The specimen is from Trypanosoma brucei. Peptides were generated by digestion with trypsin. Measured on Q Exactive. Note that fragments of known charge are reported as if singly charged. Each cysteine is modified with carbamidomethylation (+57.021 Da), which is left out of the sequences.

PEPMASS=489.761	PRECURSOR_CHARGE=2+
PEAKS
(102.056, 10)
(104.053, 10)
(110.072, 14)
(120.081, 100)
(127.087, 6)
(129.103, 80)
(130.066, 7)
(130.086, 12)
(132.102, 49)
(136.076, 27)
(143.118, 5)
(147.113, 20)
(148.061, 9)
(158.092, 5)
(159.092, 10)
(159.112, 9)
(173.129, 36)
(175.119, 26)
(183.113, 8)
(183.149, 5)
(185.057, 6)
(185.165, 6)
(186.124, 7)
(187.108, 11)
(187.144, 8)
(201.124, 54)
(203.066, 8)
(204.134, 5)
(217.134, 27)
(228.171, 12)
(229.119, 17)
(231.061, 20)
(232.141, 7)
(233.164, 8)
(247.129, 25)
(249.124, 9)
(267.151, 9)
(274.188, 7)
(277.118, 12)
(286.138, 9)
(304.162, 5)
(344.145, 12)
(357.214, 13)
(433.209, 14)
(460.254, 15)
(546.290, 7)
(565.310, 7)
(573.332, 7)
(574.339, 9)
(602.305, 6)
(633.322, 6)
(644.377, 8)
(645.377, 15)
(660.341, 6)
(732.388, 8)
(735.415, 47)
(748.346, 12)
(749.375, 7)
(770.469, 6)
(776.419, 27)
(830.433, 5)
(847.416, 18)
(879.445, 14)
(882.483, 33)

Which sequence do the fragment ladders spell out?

The precursor is at m/z 489.761, its charge is 2+, and its neutral mass is 977.507 Da.

The y series goes from the C-terminus, and its starting value is water plus a proton (19.018):
y1 132.102: +113.084 = L/I
y2 247.129: +115.027 = D
y ion 879.445: +632.316 = a stretch that the mass alone does not identify
Mass difference, last y ion to MH+: 99.07 = V

From a start of one proton (1.007), the b ions read from the N-terminal end:
b2 228.171: +227.164 = a gap that could be K + V
b3 357.214: +129.043 = E
b ion 732.388: +375.174 = a stretch that the mass alone does not identify
b ion 847.416: +115.028 = D
The last b ion falls 113.09 short of MH+ minus water, which corresponds to L/I

Joining the ladders at b 228.171 and y 879.445: 128.09 = K

Result: VKE[gap 375.174]DL, incomplete where a mass is shown. L = Leu or Ile.

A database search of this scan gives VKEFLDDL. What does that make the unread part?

The gap of 375.174 is FLD, calculated 375.179.
Its calculated mass is 977.507 Da, and the precursor gives 977.507.

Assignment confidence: firm
Fragment matches: imm E 102.056, imm F 120.081, y1 132.102, b2 228.171, y2-H2O 229.119, y2 247.129, y3-H2O 344.145, b3 357.214, b6 732.388, b7 847.416, y7 879.445